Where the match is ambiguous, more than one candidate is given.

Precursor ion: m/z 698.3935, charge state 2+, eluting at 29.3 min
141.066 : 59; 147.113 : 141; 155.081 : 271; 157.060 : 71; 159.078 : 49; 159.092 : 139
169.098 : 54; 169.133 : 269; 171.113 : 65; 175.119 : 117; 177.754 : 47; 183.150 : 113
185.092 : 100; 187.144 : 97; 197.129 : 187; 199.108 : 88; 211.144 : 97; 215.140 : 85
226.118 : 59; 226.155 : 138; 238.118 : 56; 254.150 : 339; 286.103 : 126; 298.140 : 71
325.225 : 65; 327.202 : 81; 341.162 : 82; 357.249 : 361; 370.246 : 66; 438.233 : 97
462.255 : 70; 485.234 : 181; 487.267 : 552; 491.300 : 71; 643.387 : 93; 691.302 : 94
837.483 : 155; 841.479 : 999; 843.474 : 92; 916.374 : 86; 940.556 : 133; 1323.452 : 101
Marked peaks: [(147.113, "y1"), (357.249, "y3"), (643.387, "y6"), (841.479, "y8"), (940.556, "y9"), (462.255, "y9-NH3²⁺"), (185.092, "b2-H2O"), (438.233, "b5-H2O"), (254.150, "internal-GPV"), (485.234, "internal-PTTGQ")]
Proposed sequence: TTGPVVPTTGQPIK
Match probability: 90%
Modifications: none
Elemental formula: C62H106N16O20
Precursor error: -3.2 ppm
Share of listed intensity explained: 40%
Protein match: DNA-directed RNA polymerase subunit beta (MMYC01_202600, A0A175WAK5)
Location: 1060-1073
Precursor neutral mass: 1394.772 Da
Residues whose order the peaks leave open: T1-V5, P7-T8, T9-Q11, P12-I13

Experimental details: organism=Madurella mycetomatis. Conditions of this sample: strain: MM55; material: mycelia; treatment: iron limitation; time: 7 days; medium: iron-deplete yeast nitrogen base with glucose and glutamine, pH 6.5; extract: SDS lysate, FASP tryptic digest. Protein cleavage by trypsin. Instrument = Q Exactive; fragmentation = HCD.